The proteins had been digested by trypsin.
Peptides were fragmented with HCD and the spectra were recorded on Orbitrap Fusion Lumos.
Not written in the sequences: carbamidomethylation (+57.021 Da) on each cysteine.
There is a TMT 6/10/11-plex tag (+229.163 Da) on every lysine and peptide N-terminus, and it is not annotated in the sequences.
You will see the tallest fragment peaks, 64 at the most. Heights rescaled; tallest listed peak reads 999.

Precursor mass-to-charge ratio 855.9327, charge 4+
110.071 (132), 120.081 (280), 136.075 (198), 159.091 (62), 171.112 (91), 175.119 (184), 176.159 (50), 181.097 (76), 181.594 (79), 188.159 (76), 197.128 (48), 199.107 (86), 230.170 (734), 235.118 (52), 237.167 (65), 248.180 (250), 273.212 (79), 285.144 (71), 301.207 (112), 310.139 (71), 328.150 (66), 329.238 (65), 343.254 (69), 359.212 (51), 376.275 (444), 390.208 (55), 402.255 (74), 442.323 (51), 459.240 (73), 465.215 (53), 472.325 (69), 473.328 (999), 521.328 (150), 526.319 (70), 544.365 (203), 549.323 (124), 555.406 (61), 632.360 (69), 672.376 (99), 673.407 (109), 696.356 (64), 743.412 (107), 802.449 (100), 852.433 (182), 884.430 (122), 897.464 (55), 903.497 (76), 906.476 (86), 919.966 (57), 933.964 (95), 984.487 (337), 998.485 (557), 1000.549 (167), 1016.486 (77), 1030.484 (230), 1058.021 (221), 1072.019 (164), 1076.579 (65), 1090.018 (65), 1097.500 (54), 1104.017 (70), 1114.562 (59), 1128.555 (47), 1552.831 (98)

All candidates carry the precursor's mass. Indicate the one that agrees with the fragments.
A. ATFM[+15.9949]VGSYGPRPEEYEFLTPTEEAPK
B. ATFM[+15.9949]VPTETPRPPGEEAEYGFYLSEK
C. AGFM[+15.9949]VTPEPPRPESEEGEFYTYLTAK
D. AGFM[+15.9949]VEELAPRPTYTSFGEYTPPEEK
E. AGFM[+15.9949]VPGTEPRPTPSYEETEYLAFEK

Option A: ATFM[+15.9949]VGSYGPRPEEYEFLTPTEEAPK. Matched b and y ions per candidate: 15 for A, 5 for B, 3 for C, 4 for D and 2 for E.

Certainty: 99%
Peak annotations: 120.081 F immonium | 136.075 Y immonium | 171.112 internal TP-CO | 181.097 internal TP-H2O | 199.107 internal TP | 230.170 whole tag | 237.167 y2++ | 273.212 a1 | 301.207 b1 | 310.139 internal PTE-H2O | 328.150 internal PTE | 376.275 y1 | 402.255 b2 | 473.328 y2 | 521.328 a3 | 544.365 y3 | 549.323 b3 | 632.360 b4-CH4SO | 672.376 y10-H2O++ | 673.407 y4 | 696.356 b4 | 802.449 y5 | 884.430 b14++ | 903.497 y6 | 1000.549 y7 | 1030.484 b16++ | 1104.017 b17++